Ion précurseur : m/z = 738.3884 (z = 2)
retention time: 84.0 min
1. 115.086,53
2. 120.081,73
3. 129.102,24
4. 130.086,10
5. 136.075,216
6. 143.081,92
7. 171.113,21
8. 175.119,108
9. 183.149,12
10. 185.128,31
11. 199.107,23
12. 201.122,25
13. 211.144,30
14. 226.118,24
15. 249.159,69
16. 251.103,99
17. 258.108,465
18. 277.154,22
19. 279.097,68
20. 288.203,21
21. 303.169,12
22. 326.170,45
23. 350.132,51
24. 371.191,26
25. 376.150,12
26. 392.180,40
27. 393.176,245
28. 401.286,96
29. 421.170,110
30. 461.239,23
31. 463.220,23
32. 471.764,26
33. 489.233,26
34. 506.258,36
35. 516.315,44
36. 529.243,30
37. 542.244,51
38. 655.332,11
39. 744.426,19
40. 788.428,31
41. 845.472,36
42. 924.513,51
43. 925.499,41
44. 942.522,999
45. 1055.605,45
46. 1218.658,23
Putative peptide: AADYIPTVEDILR [very strong, 99%]
Modified residues: none; Molecular formula: C66H106N16O22; Precursor error: -3.1 ppm; Share of listed intensity explained: 90%; Bond coverage: 10 of 12; Protein: Guanine nucleotide-binding protein G(z) subunit alpha (GNAZ, P19086); Position in protein: 165-177; Taxon: Homo sapiens; Order not shown by the fragments: V8-E9
Assignments: {"y1+ +R": 175.12, "y2+ +L": 288.20, "y3+ +I": 401.29, "y4+ +D": 516.32, "y6+ +VE": 744.43, "y7+ +T": 845.47, "y8+ +P": 942.52, "y8++": 471.76, "y9+ +I": 1055.61, "y10+ +Y": 1218.66, "b2+ +AA": 143.08, "b3+ +D": 258.11, "b4+ +Y": 421.17, "y8-H2O+": 924.51, "y8-NH3+": 925.50, "a2+": 115.09, "a4+": 393.18, "PT-CO internal": 171.11, "IP-CO internal": 183.15, "PT internal": 199.11, "TV internal": 201.12, "IP internal": 211.14, "YI-CO internal": 249.16, "DY-CO internal": 251.10, "YI internal": 277.15, "DY internal": 279.10, "ADY internal": 350.13, "DYI internal": 392.18, "ADYI internal": 463.22, "DYIP internal": 489.23, "PTVED internal": 542.24, "PTVEDI internal": 655.33, "Y immonium": 136.08}

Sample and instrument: The specimen is from Homo sapiens. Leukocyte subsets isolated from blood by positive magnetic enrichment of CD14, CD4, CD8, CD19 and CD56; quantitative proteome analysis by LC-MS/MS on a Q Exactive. Experimental condition: clinical group: rheumatoid arthritis; material: CD19+ B cells; treatment: tocilizumab; time: 4 months; method: LC-MS/MS Q Exactive. Fragmented using HCD.